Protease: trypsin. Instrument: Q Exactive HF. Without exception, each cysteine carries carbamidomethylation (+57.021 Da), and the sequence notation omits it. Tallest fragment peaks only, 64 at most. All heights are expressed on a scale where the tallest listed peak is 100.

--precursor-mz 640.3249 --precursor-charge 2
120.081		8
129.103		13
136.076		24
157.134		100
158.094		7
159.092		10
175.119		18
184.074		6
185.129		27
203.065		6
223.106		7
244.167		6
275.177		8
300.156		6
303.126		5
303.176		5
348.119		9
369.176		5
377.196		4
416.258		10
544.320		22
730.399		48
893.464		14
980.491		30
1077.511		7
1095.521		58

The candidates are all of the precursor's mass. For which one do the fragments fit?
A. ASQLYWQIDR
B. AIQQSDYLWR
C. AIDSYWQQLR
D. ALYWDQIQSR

Which one? C, AIDSYWQQLR. Matched fragment ions of the b and y series: 1 for A, 3 for B, 9 for C and 3 for D.

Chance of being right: 99%
Peaks accounted for:
136.076	imm Y
157.134	a2
158.094	y1-NH3
159.092	imm W
175.119	y1
185.129	b2
203.065	internal-DS
300.156	b3
369.176	b4-H2O
416.258	y3
544.320	y4
730.399	y5
893.464	y6
980.491	y7
1077.511	y8-H2O
1095.521	y8